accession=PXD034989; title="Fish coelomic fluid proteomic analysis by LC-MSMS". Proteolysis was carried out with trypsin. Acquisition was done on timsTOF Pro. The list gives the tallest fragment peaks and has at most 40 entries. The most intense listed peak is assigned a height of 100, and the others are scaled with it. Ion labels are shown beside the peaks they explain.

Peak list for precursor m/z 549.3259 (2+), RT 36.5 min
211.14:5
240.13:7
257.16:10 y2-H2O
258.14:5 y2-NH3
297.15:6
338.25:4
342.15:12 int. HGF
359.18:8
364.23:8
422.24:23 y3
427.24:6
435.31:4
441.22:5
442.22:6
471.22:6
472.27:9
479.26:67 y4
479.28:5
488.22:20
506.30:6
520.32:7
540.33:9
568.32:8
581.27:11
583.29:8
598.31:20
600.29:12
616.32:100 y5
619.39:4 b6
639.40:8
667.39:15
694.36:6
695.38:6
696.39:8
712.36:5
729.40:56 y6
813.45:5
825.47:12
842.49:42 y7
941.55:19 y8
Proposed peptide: GVVILHGFQK
Confidence: 99%
Lower-ranked matches: none
Modifications: none
Calculated monoisotopic mass: 1096.6393 Da
Matched intensity: 58%
Order not shown by the fragments: G1-V2, F8-K10